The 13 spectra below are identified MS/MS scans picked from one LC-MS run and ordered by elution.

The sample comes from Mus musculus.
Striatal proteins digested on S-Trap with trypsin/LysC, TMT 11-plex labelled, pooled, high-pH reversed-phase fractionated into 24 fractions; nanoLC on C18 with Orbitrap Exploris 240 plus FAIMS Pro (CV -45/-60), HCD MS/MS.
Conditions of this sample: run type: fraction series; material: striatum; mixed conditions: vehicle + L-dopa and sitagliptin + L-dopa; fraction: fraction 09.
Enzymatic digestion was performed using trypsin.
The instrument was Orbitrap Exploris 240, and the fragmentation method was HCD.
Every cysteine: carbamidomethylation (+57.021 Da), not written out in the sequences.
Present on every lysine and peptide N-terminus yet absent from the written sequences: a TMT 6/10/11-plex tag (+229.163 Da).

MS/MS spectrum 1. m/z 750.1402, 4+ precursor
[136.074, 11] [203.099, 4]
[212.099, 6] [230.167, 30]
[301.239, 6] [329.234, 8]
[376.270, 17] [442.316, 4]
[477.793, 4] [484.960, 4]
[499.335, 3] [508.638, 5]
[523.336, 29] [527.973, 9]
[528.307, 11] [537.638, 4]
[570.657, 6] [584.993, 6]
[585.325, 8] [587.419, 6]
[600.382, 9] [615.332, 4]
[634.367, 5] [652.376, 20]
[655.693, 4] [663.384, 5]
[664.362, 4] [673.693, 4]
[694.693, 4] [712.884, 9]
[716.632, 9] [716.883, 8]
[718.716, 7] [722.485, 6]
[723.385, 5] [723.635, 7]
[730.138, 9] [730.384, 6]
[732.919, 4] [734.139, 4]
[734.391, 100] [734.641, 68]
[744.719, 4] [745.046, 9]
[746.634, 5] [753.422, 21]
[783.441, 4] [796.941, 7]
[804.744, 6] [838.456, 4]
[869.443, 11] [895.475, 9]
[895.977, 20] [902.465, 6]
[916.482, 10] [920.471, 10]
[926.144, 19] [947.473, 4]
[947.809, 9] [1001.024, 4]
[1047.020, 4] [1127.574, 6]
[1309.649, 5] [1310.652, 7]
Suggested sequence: VLGTPTREQIREM[Oxidation]NPNYTEFK [99%]
Share of listed intensity explained: 30%
Peaks accounted for: 376.270: y1, 523.336: y2, 652.376: y3, 753.422: y4, 916.482: y5, 1127.574: y7, 329.234: b1, 442.316: b2, 499.335: b3, 600.382: b4, 477.793: b7²⁺, 694.693: b16³⁺, 634.367: y3-H2O, 796.941: b12-NH3²⁺, 301.239: a1, 734.139: precursor-CH4SO⁴⁺, 136.074: imm(Y), 230.167: whole tag

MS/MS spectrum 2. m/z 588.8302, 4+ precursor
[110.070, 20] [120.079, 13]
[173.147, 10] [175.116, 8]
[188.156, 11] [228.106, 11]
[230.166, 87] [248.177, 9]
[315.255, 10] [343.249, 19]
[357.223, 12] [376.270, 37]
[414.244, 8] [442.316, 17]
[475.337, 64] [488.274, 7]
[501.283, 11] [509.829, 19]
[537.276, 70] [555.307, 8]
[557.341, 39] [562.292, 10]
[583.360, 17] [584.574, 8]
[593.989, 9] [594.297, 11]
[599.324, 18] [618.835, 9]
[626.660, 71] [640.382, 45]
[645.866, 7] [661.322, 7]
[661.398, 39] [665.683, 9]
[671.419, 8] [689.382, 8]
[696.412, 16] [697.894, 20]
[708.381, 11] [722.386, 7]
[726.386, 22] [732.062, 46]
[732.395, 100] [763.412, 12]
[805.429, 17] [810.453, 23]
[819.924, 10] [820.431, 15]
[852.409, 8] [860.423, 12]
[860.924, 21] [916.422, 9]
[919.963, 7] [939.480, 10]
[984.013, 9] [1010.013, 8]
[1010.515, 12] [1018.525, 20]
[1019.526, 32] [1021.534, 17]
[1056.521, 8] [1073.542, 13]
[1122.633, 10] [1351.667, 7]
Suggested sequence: LVDRNMDNFKADVK [99%]
Share of listed intensity explained: 57%
Peaks accounted for: 376.270: y1, 475.337: y2, 661.398: y4, 509.829: y5²⁺, 583.360: y6²⁺, 640.382: y7²⁺, 697.894: y8²⁺, 763.412: y9²⁺, 820.431: y10²⁺, 599.324: y11³⁺, 343.249: b1, 442.316: b2, 557.341: b3, 357.223: b4²⁺, 414.244: b5²⁺, 1073.542: b7, 537.276: b7²⁺, 594.297: b8²⁺, 939.480: b12²⁺, 626.660: b12³⁺, 689.382: y8-NH3²⁺, 696.412: b4-NH3, 810.453: b5-NH3, 1056.521: b7-NH3, 315.255: a1, 584.574: precursor-NH3⁴⁺, 120.079: imm(F), 230.166: whole tag

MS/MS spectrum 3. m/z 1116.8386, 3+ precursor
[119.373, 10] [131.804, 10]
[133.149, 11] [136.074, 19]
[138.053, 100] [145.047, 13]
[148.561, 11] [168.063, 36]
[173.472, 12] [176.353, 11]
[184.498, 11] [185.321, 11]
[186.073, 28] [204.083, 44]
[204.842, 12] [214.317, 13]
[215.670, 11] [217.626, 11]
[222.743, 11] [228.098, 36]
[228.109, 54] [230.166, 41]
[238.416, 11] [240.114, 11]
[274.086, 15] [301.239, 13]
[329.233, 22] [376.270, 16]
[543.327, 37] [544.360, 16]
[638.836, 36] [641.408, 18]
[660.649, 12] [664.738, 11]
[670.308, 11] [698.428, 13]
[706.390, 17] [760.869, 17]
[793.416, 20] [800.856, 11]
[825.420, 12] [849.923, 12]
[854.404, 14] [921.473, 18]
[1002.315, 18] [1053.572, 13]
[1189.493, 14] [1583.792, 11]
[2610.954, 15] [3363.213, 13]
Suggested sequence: VVDYSQFQESDDADEDYGRDSGPPAK [90%]
Share of listed intensity explained: 31%
Peaks accounted for: 376.270: y1, 544.360: y3, 641.408: y4, 698.428: y5, 638.836: y10²⁺, 760.869: y12²⁺, 329.233: b1, 543.327: b3, 706.390: b4, 793.416: b5, 921.473: b6, 301.239: a1, 136.074: imm(Y), 230.166: whole tag

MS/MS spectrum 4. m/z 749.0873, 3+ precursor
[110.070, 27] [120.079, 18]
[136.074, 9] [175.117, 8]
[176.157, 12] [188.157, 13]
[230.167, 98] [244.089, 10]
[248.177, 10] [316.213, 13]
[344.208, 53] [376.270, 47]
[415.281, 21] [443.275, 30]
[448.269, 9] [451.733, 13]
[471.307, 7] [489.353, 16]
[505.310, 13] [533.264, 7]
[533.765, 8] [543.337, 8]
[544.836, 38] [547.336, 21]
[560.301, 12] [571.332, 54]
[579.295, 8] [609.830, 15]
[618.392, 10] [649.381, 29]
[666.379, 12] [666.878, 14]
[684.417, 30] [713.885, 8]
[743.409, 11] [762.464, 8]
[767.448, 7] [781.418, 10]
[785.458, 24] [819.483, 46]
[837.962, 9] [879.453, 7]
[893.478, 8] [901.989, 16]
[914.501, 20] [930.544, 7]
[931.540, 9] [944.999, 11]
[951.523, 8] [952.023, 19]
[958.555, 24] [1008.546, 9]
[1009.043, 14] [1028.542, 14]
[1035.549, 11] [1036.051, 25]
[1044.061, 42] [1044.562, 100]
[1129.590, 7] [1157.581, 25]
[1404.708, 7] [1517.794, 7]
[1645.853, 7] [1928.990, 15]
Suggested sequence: NVQLTENEIRGLCLK [99%]
Share of listed intensity explained: 59%
Peaks accounted for: 376.270: y1, 489.353: y2, 649.381: y3, 762.464: y4, 819.483: y5, 544.836: y7²⁺, 666.379: y9²⁺, 781.418: y11²⁺, 837.962: y12²⁺, 901.989: y13²⁺, 951.523: y14²⁺, 344.208: b1, 443.275: b2, 571.332: b3, 684.417: b4, 785.458: b5, 914.501: b6, 1028.542: b7, 1157.581: b8, 713.885: b10²⁺, 958.555: y6-NH3, 893.478: y13-NH3²⁺, 767.448: b5-H2O, 316.213: a1, 415.281: a2, 543.337: a3, 1129.590: a8, 743.409: precursor-NH3³⁺, 244.089: internal EN, 230.167: whole tag, 666.878: y9²⁺ M+1

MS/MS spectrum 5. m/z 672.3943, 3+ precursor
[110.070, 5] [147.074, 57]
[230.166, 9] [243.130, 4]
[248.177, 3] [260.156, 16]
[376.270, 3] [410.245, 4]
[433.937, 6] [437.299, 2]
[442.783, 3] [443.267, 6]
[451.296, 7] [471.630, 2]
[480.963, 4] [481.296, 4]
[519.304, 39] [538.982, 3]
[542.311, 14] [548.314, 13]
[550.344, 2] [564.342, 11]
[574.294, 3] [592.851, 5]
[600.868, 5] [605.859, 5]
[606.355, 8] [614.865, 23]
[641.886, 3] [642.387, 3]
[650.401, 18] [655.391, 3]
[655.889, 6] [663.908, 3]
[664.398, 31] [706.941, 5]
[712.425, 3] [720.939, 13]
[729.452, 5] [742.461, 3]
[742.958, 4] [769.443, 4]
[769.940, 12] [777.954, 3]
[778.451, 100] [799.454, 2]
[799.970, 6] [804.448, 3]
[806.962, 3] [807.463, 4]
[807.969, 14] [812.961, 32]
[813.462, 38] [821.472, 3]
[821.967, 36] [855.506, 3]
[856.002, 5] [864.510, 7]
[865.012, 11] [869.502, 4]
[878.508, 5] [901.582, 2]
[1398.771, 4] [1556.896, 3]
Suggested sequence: RSAKPETVIDSLLQ [99%]
Share of listed intensity explained: 64%
Peaks accounted for: 147.074: y1, 260.156: y2, 901.582: b4, 451.296: b4²⁺, 564.342: b6²⁺, 614.865: b7²⁺, 664.398: b8²⁺, 720.939: b9²⁺, 778.451: b10²⁺, 821.967: b11²⁺, 878.508: b12²⁺, 243.130: y2-NH3, 442.783: b4-NH3²⁺, 605.859: b7-H2O²⁺, 606.355: b7-NH3²⁺, 655.391: b8-H2O²⁺, 655.889: b8-NH3²⁺, 712.425: b9-NH3²⁺, 769.940: b10-NH3²⁺, 812.961: b11-H2O²⁺, 869.502: b12-H2O²⁺, 230.166: whole tag, 813.462: b11-H2O²⁺ M+1

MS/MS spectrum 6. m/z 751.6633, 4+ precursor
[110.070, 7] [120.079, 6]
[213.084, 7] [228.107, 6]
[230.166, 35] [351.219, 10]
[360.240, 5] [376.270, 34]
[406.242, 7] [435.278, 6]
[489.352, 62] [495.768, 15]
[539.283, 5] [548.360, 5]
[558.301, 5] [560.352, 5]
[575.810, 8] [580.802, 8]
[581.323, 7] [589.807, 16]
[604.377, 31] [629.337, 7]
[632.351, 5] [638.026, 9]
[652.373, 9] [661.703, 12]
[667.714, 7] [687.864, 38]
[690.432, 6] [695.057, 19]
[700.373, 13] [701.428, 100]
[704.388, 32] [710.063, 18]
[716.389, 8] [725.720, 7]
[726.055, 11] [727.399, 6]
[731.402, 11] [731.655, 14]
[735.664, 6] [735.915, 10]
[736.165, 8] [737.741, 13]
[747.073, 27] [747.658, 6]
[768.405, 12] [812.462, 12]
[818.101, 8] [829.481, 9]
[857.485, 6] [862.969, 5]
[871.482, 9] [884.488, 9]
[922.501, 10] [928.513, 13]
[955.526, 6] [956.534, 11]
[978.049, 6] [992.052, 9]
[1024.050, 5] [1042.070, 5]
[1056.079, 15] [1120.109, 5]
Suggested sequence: SESM[Oxidation]LRQLKEELGAQQPDLK [90%]
Share of listed intensity explained: 42%
Peaks accounted for: 376.270: y1, 489.352: y2, 604.377: y3, 701.428: y4, 351.219: y4²⁺, 829.481: y5, 1024.050: b14²⁺, 725.720: b15³⁺, 768.405: b16³⁺, 812.462: y5-NH3, 406.242: y5-H2O²⁺, 735.664: precursor-CH4SO⁴⁺, 230.166: whole tag, 726.055: b15³⁺ M+1, 735.915: precursor-CH4SO⁴⁺ M+1, 736.165: precursor-CH4SO⁴⁺ M+2

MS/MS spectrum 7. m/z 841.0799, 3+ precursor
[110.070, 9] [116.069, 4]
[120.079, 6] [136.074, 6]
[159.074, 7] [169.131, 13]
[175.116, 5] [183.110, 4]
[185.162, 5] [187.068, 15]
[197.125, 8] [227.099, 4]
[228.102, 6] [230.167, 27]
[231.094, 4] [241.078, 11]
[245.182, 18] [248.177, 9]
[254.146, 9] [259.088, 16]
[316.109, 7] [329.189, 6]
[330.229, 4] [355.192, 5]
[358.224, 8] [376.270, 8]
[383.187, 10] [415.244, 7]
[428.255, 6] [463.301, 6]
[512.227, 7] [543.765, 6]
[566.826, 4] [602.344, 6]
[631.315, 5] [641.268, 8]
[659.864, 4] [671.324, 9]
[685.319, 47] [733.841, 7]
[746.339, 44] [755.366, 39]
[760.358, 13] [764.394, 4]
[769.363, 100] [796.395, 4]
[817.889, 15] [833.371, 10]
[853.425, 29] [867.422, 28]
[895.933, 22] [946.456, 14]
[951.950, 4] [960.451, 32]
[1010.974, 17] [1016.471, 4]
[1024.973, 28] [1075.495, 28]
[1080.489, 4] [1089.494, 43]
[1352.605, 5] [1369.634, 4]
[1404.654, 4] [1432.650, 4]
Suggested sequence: QGSEDSPRGPEPAPVGEEEVLL [99%]
Share of listed intensity explained: 70%
Peaks accounted for: 245.182: y2, 358.224: b1, 415.244: b2, 631.315: b4, 746.339: b5, 833.371: b6, 543.765: b8²⁺, 1369.634: b11, 685.319: b11²⁺, 733.841: b12²⁺, 769.363: b13²⁺, 817.889: b14²⁺, 867.422: b15²⁺, 895.933: b16²⁺, 960.451: b17²⁺, 1024.973: b18²⁺, 1089.494: b19²⁺, 1352.605: b11-NH3, 760.358: b13-H2O²⁺, 1080.489: b19-H2O²⁺, 330.229: a1, 159.074: internal GE-CO, 169.131: internal PV-CO, 187.068: internal GE, 197.125: internal PV, 227.099: internal PE, 231.094: internal EE-CO, 241.078: internal EE-H2O, 254.146: internal PVG, 259.088: internal EE, 316.109: internal GEE, 383.187: internal PVGE, 512.227: internal PVGEE, 641.268: internal PVGEEE, 230.167: whole tag

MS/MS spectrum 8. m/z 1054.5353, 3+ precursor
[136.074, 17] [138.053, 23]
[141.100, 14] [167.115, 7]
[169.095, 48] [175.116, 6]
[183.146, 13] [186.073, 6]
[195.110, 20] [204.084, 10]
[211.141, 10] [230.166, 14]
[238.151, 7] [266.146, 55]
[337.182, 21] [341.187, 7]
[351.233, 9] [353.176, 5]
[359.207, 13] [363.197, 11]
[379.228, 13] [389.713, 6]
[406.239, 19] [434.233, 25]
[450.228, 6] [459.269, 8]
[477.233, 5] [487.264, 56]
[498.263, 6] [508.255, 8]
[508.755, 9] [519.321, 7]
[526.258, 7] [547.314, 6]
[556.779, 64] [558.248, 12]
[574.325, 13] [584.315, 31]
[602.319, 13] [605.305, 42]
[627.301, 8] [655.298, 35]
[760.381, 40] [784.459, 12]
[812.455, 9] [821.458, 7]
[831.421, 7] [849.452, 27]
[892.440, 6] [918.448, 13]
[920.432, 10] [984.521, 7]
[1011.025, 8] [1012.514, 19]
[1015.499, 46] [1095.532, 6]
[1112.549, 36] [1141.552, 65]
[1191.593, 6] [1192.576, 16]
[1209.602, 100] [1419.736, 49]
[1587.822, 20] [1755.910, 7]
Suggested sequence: EQPPPAYEPPAPAPAPLPPPSAPSVQSSR [99%]
Share of listed intensity explained: 86%
Peaks accounted for: 175.116: y1, 477.233: y4, 760.381: y7, 831.421: y8, 918.448: y9, 1015.499: y10, 508.255: y10²⁺, 1112.549: y11, 556.779: y11²⁺, 1209.602: y12, 605.305: y12²⁺, 1419.736: y14, 1587.822: y16, 1755.910: y18, 1011.025: y21²⁺, 359.207: b1, 487.264: b2, 584.315: b3, 849.452: b6, 1012.514: b7, 1141.552: b8, 1095.532: y11-NH3, 1191.593: y12-H2O, 1192.576: y12-NH3, 459.269: a2, 821.458: a6, 984.521: a7, 141.100: internal PA-CO, 167.115: internal PP-CO, 169.095: internal PA, 183.146: internal PL-CO, 195.110: internal PP, 211.141: internal PL, 266.146: internal PPA, 337.182: internal PAPA, 353.176: internal PPSA, 363.197: internal PPPA, 379.228: internal PAPL, 434.233: internal PPAPA, 450.228: internal PPPSA, 526.258: internal PPPAY, 547.314: internal PAPAPL, 558.248: internal PPAYE, 655.298: internal PPPAYE, 136.074: imm(Y), 230.166: whole tag, 508.755: y10²⁺ M+1

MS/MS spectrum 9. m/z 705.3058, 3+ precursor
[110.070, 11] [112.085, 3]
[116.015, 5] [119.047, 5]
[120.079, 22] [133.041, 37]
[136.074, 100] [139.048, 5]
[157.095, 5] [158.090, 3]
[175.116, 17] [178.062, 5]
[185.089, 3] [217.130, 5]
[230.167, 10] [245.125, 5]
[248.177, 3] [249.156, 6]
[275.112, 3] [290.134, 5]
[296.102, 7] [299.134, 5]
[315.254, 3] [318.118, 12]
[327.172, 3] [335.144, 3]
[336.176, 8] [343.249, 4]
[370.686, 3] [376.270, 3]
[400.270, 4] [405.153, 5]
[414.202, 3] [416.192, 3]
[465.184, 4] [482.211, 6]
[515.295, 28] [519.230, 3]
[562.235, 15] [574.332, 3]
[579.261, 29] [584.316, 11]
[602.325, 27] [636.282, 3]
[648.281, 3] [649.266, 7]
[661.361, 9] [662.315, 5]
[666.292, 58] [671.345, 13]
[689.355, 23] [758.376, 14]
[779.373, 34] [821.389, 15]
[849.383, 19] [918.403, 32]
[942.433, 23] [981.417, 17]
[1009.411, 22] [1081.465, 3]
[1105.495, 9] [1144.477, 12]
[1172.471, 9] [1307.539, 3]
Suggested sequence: LGDSSCCYYISPFCR [99%]
Share of listed intensity explained: 82%
Peaks accounted for: 175.116: y1, 335.144: y2, 482.211: y3, 579.261: y4, 290.134: y4²⁺, 666.292: y5, 779.373: y6, 942.433: y7, 1105.495: y8, 343.249: b1, 400.270: b2, 515.295: b3, 602.325: b4, 689.355: b5, 849.383: b6, 1009.411: b7, 1172.471: b8, 158.090: y1-NH3, 318.118: y2-NH3, 465.184: y3-NH3, 562.235: y4-NH3, 648.281: y5-H2O, 649.266: y5-NH3, 584.316: b4-H2O, 671.345: b5-H2O, 315.254: a1, 574.332: a4, 661.361: a5, 821.389: a6, 981.417: a7, 1144.477: a8, 157.095: internal SP-CO, 185.089: internal SP, 217.130: internal PF-CO, 245.125: internal PF, 405.153: internal PFC, 112.085: imm(R-NH3), 120.079: imm(F), 133.041: imm(C(cam)), 136.074: imm(Y), 230.167: whole tag

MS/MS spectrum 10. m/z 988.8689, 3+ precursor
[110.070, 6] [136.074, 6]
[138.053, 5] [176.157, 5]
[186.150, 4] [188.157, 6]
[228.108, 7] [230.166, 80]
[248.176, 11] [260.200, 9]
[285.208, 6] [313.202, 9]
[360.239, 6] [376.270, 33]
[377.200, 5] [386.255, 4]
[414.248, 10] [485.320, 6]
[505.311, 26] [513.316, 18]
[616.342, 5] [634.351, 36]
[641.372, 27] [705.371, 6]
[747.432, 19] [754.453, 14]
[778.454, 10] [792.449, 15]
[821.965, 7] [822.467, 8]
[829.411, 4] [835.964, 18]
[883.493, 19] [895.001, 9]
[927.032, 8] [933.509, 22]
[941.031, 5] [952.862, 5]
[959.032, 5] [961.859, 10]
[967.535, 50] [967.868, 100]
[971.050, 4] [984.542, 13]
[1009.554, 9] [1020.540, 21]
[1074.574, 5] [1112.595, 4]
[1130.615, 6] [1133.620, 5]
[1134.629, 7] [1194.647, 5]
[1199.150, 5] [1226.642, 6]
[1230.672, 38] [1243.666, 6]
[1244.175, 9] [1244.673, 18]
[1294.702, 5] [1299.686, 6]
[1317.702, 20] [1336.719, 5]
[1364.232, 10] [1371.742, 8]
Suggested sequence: M[Oxidation]TVQLETQNKSPLSWIEEK [99%]
Share of listed intensity explained: 74%
Peaks accounted for: 376.270: y1, 505.311: y2, 634.351: y3, 747.432: y4, 933.509: y5, 1020.540: y6, 1133.620: y7, 1230.672: y8, 1317.702: y9, 895.001: y11²⁺, 959.032: y12²⁺, 1009.554: y13²⁺, 1130.615: y15²⁺, 1194.647: y16²⁺, 1244.175: y17²⁺, 1294.702: y18²⁺, 377.200: b1, 705.371: b4, 616.342: y3-H2O, 1299.686: y9-H2O, 414.248: b2-CH4SO, 513.316: b3-CH4SO, 641.372: b4-CH4SO, 754.453: b5-CH4SO, 883.493: b6-CH4SO, 984.542: b7-CH4SO, 1112.595: b8-CH4SO, 1226.642: b9-CH4SO, 967.535: precursor-CH4SO³⁺, 230.166: whole tag, 967.868: precursor-CH4SO³⁺ M+1, 1244.673: y17²⁺ M+1

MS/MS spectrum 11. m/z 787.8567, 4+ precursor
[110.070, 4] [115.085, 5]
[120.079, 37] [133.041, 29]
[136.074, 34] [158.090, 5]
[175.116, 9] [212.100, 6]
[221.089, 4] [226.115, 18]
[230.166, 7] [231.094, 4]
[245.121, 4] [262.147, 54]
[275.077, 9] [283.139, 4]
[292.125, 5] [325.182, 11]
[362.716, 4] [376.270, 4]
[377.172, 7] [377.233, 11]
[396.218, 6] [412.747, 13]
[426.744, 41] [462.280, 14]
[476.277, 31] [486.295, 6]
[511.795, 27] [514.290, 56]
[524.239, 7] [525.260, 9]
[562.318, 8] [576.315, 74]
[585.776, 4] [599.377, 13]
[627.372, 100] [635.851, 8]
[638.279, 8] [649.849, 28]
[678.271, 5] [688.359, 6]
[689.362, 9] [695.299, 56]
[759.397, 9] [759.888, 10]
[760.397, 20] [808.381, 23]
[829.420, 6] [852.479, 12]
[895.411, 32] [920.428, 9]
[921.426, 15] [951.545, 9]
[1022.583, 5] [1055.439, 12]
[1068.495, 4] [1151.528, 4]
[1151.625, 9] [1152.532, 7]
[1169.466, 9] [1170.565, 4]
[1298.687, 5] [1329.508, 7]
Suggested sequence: FHIPQVAEFYGATECNCSLGNFDSR [99%]
Share of listed intensity explained: 83%
Peaks accounted for: 175.116: y1, 262.147: y2, 377.172: y3, 524.239: y4, 638.279: y5, 695.299: y6, 808.381: y7, 895.411: y8, 1055.439: y9, 1329.508: y11, 377.233: b1, 514.290: b2, 627.372: b3, 362.716: b4²⁺, 852.479: b5, 426.744: b5²⁺, 951.545: b6, 476.277: b6²⁺, 1022.583: b7, 511.795: b7²⁺, 1151.625: b8, 576.315: b8²⁺, 1298.687: b9, 649.849: b9²⁺, 759.888: b11²⁺, 158.090: y1-NH3, 245.121: y2-NH3, 678.271: y6-NH3, 486.295: a2, 599.377: a3, 221.089: internal YG, 226.115: internal PQ, 231.094: internal TE, 275.077: internal CN, 292.125: internal YGA, 325.182: internal PQV, 396.218: internal PQVA, 525.260: internal PQVAE, 110.070: imm(H), 120.079: imm(F), 133.041: imm(C(cam)), 136.074: imm(Y), 230.166: whole tag

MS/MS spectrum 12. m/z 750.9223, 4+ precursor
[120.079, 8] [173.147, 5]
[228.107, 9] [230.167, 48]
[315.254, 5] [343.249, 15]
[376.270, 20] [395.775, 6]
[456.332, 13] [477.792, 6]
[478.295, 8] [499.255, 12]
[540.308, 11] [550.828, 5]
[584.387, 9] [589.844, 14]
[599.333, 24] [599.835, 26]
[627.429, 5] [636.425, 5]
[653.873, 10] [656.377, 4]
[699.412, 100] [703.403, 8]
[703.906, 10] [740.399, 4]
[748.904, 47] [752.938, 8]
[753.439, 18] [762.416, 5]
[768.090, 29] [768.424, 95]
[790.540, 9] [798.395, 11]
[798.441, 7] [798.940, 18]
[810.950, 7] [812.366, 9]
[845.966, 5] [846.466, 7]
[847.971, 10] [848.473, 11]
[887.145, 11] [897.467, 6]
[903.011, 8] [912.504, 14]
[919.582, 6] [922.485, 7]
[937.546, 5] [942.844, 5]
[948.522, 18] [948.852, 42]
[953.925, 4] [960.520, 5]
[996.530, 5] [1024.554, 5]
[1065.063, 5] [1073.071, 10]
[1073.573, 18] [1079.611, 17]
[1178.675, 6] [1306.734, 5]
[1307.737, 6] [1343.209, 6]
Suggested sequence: LLQDVRQDLADVVQVCEGKK [99%]
Share of listed intensity explained: 58%
Peaks accounted for: 376.270: y1, 790.540: y3, 395.775: y3²⁺, 919.582: y4, 1079.611: y5, 540.308: y5²⁺, 1178.675: y6, 589.844: y6²⁺, 1306.734: y7, 653.873: y7²⁺, 703.403: y8²⁺, 752.938: y9²⁺, 845.966: y11²⁺, 768.090: y16³⁺, 343.249: b1, 456.332: b2, 584.387: b3, 699.412: b4, 477.792: b6²⁺, 599.333: b8²⁺, 748.904: b11²⁺, 798.441: b12²⁺, 847.971: b13²⁺, 937.546: b6-NH3, 740.399: b11-NH3²⁺, 315.254: a1, 499.255: internal QDVR, 230.167: whole tag, 599.835: b8²⁺ M+1, 703.906: y8²⁺ M+1, 846.466: y11²⁺ M+1, 848.473: b13²⁺ M+1, 1307.737: y7 M+1

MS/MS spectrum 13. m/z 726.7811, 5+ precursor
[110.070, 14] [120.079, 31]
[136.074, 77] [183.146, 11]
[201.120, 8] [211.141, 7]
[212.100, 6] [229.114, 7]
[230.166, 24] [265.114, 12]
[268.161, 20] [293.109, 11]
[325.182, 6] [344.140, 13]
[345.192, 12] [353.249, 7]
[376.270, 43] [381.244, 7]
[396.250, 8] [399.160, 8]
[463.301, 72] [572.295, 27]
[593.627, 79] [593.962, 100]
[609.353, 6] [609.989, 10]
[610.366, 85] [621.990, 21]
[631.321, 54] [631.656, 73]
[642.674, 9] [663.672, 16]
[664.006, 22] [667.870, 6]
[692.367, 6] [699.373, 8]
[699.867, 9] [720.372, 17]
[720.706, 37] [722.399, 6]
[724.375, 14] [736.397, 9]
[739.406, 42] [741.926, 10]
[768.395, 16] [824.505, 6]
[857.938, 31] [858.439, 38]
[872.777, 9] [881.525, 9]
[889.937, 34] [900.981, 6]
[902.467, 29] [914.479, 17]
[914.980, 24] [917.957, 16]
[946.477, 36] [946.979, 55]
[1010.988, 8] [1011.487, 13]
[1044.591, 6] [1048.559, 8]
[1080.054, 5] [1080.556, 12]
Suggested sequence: M[Oxidation]HAAYIRPGGVHQDLPLGLLDDIYEFSK [90%]
Share of listed intensity explained: 75%
Peaks accounted for: 376.270: y1, 463.301: y2, 610.366: y3, 739.406: y4, 902.467: y5, 699.867: b11²⁺, 768.395: b12²⁺, 889.937: b14²⁺, 593.627: b14³⁺, 946.477: b15²⁺, 631.321: b15³⁺, 663.672: b16³⁺, 1080.054: b18²⁺, 720.372: b18³⁺, 183.146: internal LP-CO, 201.120: internal DL-CO, 211.141: internal LP, 212.100: internal PGG, 229.114: internal DL, 265.114: internal YE-CO, 268.161: internal PLG, 293.109: internal YE, 344.140: internal LDD, 381.244: internal LPLG, 609.353: internal PLGLLD, 110.070: imm(H), 120.079: imm(F), 136.074: imm(Y), 230.166: whole tag, 593.962: b14³⁺ M+1, 631.656: b15³⁺ M+1, 664.006: b16³⁺ M+1, 720.706: b18³⁺ M+1, 946.979: b15²⁺ M+1, 1080.556: b18²⁺ M+1